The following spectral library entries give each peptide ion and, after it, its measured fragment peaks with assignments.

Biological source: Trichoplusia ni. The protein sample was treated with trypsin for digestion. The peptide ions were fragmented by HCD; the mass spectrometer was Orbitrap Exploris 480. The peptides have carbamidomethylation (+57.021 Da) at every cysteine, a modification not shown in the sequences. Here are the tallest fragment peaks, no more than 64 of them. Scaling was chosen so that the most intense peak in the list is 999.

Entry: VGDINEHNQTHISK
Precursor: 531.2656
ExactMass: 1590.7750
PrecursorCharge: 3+
masses: [129.10,130.09,147.11,157.10,201.12,216.13,228.13,229.12,234.14,244.09,251.15,272.12,286.14,343.16,347.23,431.18,481.22,482.75,484.29,487.73,529.23,538.27,545.24,547.27,550.75,551.24,559.75,564.75,565.24,573.75,585.33,587.27,595.79,604.29,616.29,630.29,638.29,652.33,660.84,664.80,666.28,673.81,683.32,709.84,713.39,718.35,729.85,731.36,737.85,738.35,746.86,827.44,861.36,908.39,964.50,974.44,991.42,1009.43,1061.48,1093.54,1146.49,1207.58,1231.58,1259.58]
heights: [412,129,193,324,158,128,83,56,641,66,68,219,71,46,227,52,48,208,141,59,56,70,78,59,70,83,237,83,78,361,109,50,79,282,95,94,88,78,292,45,81,93,64,74,87,230,54,57,160,255,999,321,54,85,278,58,76,166,46,127,141,105,48,103]
label: ["a2","y1-17","y1","b2","IS internal","y2-18","IN internal","DI internal","y2","NE internal","HI internal","b3","GDI internal","DIN internal","y3",null,"HNQT internal","y8^2","y4",null,null,"y9-18^2",null,"y9^2",null,null,null,null,null,null,"y5",null,"y10-17^2","y10^2",null,null,null,"y11-17^2","y11^2",null,null,null,null,"y12-17^2","y6","y12^2",null,null,"y13-18^2","y13-17^2","y13^2","y7",null,null,"y8",null,null,null,null,"y9",null,"y10",null,null]
Estimated confidence: 0.99

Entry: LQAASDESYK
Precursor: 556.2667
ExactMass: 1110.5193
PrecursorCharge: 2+
masses: [124.44,127.50,131.12,150.63,168.25,168.90,175.31,176.73,208.10,208.89,225.12,242.15,313.68,356.10,397.21,444.22,490.72,526.25,552.66,634.36,641.29,728.31,799.35,870.38,981.42]
heights: [128,118,663,115,111,144,112,112,153,123,257,659,124,123,272,161,247,176,131,160,146,168,408,999,193]
label: [null,null,null,null,null,null,null,null,null,null,"b2-17","b2",null,null,"y3",null,"y9-18^2","y4",null,null,"y5","y6","y7","y8","y9-17"]
Estimated confidence: 0.99

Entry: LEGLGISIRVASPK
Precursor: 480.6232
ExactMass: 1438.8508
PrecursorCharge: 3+
masses: [120.08,126.02,129.10,130.09,143.12,147.11,148.82,157.13,171.11,173.09,181.73,185.13,187.07,197.13,201.09,215.14,226.16,228.13,243.13,244.17,258.14,276.16,282.15,300.16,303.44,314.17,331.20,423.22,429.26,443.26,485.81,514.32,536.31,567.37,570.86,590.36,599.37,599.42,649.39,654.89,657.40,663.89,697.43,729.43,752.42,760.42,770.49,778.44,784.47,849.47,857.52,867.54,899.53,926.58,936.56,954.58,970.61,997.22,1027.62,1065.61,1083.61,1084.63,1271.05,1298.33]
heights: [217,46,310,59,467,210,41,328,198,54,45,270,89,98,45,999,118,134,383,513,77,93,52,104,42,119,113,178,103,51,47,372,144,51,116,116,732,56,137,161,77,341,60,56,172,106,93,406,119,503,542,73,58,88,67,306,80,45,350,61,82,57,49,51]
label: [null,null,"y1-18","y1-17","GL-28 internal","y1",null,null,"GL internal",null,null,null,"EG internal",null,null,"a2","y2-18","GLG internal","b2","y2","GIS internal",null,"b3-18","b3",null,"y3-17","y3",null,"y8^2",null,"y9^2","y10^2",null,null,"y11^2","y12-18^2","y12^2",null,null,"y13-18^2","y6","y13^2",null,null,null,null,"y7",null,null,null,"y8",null,null,null,null,null,"y9",null,"y10",null,null,null,null,null]
Estimated confidence: 0.99

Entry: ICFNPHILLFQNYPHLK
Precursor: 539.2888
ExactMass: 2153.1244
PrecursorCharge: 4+
masses: [120.08,129.10,130.09,131.12,133.04,136.08,147.11,157.13,165.10,166.06,199.18,207.12,217.10,223.16,233.16,235.12,246.13,247.66,250.12,251.15,257.10,260.20,262.12,274.12,276.13,280.11,308.11,314.64,328.63,348.20,371.18,385.18,397.26,422.15,441.72,461.29,476.30,484.26,494.31,496.23,498.26,554.80,574.37,609.31,656.26,657.37,722.40,754.39,769.35,771.42,835.48,865.41,882.44,899.47,982.55,995.51,1011.50,1029.51,1046.54,1108.60,1142.59,1159.62,1255.67,1272.71]
heights: [999,45,65,165,95,513,79,43,57,69,43,86,33,44,32,461,68,34,35,97,47,84,35,172,56,128,39,48,71,105,61,155,139,36,192,44,35,34,540,34,170,67,51,52,90,94,91,61,118,200,104,49,281,85,33,241,36,45,78,112,59,40,48,47]
label: ["Imm-F","y1-18","y1-17",null,"Imm-C(cam)","Imm-Y","y1",null,null,null,null,"PH-28 internal",null,"HI-28 internal",null,"PH internal","a2","y4^2",null,"HI internal",null,"y2","FN internal","b2","FQ internal","CF-28 internal","CF internal",null,null,"PHI internal",null,"b6^2","y3","CFN internal","b7^2","PHIL internal","y4-18",null,"y4","FNPH internal","b8^2","b9^2","PHILL internal",null,null,"y5",null,"y6-17","b6","y6",null,"b7-17",null,"y7",null,"b8",null,"y8-17","y8","b9","y9-17","y9","b10","y10"]
Estimated confidence: 0.99